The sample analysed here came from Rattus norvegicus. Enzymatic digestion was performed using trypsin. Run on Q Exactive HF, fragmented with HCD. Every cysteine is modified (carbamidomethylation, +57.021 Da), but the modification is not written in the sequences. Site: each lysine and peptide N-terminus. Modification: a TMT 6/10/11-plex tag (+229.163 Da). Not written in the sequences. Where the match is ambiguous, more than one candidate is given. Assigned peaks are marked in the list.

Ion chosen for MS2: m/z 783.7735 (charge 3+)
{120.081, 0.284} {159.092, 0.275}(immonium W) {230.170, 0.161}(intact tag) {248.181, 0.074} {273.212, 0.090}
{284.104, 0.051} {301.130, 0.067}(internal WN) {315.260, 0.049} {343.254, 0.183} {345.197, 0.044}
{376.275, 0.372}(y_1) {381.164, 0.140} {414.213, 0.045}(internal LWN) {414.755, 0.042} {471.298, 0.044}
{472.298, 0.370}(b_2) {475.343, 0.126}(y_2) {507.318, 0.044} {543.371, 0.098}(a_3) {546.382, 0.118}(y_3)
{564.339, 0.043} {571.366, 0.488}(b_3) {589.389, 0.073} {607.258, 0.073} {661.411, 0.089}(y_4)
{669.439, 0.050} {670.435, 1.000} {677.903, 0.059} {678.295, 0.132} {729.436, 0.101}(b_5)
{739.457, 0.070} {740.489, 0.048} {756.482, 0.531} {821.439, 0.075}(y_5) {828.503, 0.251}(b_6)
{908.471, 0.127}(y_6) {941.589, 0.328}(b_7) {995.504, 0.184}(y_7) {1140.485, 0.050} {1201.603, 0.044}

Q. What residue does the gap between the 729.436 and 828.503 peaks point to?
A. Observed difference: 99.067. Matching residue: valine (V). Residue mass: 99.068.

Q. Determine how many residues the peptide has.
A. Its length is 17 residues.

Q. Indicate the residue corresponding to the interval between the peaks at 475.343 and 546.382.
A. Subtraction gives 71.039, which matches the residue mass of alanine (A) (71.037).

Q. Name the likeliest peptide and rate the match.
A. ELVTGVLWNLSSCDAVK
Confidence in the match: 0.95
Close rivals: -

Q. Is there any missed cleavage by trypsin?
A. No missed cleavages.

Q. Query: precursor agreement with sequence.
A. The expected m/z is 783.7678, making the error +7.3 ppm.